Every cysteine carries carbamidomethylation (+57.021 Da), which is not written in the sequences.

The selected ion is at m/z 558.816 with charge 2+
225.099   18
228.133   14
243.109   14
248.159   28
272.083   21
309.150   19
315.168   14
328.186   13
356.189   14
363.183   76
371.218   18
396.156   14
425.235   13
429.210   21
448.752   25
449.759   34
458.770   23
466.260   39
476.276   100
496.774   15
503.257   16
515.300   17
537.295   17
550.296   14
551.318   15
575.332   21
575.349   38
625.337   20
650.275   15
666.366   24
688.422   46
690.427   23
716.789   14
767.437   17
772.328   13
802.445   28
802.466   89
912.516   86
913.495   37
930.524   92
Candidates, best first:
  SVQNIVIDTK | 0.99
Elemental formula: C48H85N13O17; Cleavages seen: 8 of 9; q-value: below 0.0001; Observed mass: 1115.617 Da; Order not shown by the fragments: T9-K10
Labelled peaks:
y2: 248.159
y3: 363.183
y4: 476.276
y5: 575.332
y6: 688.422
y7: 802.466
y8: 930.524
y9(2+): 515.300
b3: 315.168
b4: 429.210
y8-18: 912.516
y8-17: 913.495
parent-17(2+): 550.296
int. VQ: 228.133
int. QN: 243.109
int. VID: 328.186

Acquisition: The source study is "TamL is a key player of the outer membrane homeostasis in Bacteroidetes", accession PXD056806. The sample is from Flavobacterium johnsoniae. Conditions of this sample: medium: CYE medium. The digestion used trypsin. Measurements were performed with timsTOF Pro as the instrument.